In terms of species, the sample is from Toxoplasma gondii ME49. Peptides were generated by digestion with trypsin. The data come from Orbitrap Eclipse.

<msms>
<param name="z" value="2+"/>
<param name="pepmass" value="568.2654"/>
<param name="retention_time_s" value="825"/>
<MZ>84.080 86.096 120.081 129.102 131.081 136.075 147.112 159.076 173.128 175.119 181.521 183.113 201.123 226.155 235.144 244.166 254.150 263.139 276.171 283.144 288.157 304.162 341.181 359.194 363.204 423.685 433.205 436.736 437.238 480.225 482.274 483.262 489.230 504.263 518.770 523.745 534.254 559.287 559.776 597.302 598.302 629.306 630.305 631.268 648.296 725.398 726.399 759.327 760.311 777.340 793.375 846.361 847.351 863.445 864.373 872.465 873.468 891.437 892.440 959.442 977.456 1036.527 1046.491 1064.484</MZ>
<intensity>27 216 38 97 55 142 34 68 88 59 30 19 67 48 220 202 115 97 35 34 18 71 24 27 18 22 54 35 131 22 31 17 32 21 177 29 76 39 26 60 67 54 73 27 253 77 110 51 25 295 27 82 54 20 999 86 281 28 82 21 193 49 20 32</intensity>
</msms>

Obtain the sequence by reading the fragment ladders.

Precursor: m/z 568.2654; charge: 2+; neutral mass: 1134.516 Da.

The y-ion series, read from the C-terminus, with a start of 19.018 (water plus a proton):
y1 175.119: +156.101 = R
y2 304.162: +129.043 = E
y3 433.205: +129.043 = E
y4 534.254: +101.049 = T
y5 648.296: +114.042 = N
y6 777.340: +129.044 = E
y7 864.373: +87.033 = S
y8 977.456: +113.083 = L/I
y9 1064.484: +87.028 = S
The gap from the last y ion to the whole peptide (MH+) is 71.04, which corresponds to A

b ladder, starting at 1.007 for a proton, read from the N-terminus:
b2 159.076: +158.069 = a mass that would fit A + S, or G + T
b4 359.194: +200.118 = a mass that would fit L/I + S, or T + V

Calculated mass 1134.515 Da; matched peptide ASLSENTEER. Note that the steps do not separate L from I.

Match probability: 99%
Peak labels:
- 86.096: immonium L/I
- 131.081: a2
- 159.076: b2
- 173.128: internal-SL-CO
- 175.119: y1
- 183.113: internal-SL-H2O
- 201.123: internal-SL
- 244.166: a3
- 254.150: b3-H2O
- 288.157: internal-SLS
- 304.162: y2
- 341.181: b4-H2O
- 359.194: b4
- 423.685: y7-H2O(2+)
- 433.205: y3
- 480.225: y8-H2O(2+)
- 489.230: y8(2+)
- 523.745: y9-H2O(2+)
- 534.254: y4
- 631.268: y5-NH3
- 648.296: y5
- 759.327: y6-H2O
- 760.311: y6-NH3
- 777.340: y6
- 846.361: y7-H2O
- 847.351: y7-NH3
- 864.373: y7
- 959.442: y8-H2O
- 977.456: y8
- 1064.484: y9